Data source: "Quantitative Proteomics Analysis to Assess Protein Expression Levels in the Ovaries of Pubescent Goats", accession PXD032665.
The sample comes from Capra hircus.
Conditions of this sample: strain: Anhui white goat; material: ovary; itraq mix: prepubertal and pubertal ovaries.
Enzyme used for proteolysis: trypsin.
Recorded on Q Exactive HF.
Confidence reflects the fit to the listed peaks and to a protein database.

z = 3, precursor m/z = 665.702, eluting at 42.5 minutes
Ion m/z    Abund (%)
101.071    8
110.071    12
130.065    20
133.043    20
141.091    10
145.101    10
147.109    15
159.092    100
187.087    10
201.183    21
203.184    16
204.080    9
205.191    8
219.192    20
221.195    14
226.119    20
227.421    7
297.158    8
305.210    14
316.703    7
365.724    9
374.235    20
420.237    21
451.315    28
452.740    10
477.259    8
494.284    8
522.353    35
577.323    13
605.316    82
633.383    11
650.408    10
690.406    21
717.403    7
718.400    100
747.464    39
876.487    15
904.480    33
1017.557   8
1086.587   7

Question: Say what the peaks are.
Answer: 451.315 y_1, 522.353 y_2, 650.408 y_3, 747.464 y_4, 374.235 y_4++, 420.237 b_1, 477.259 b_2, 605.316 b_3, 718.400 b_4, 904.480 b_5, 1017.557 b_6, 633.383 y_3-NH3, 365.724 y_4-NH3++, 577.323 a_3, 690.406 a_4, 876.487 a_5, 226.119 int. PQ, 101.071 immonium Q, 133.043 immonium C(cam), 159.092 immonium W, 305.210 cleaved tag

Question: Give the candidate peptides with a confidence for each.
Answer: (+304.21)-DGQLWLC(+57.02)APQAK(+304.21)
Match confidence: 99%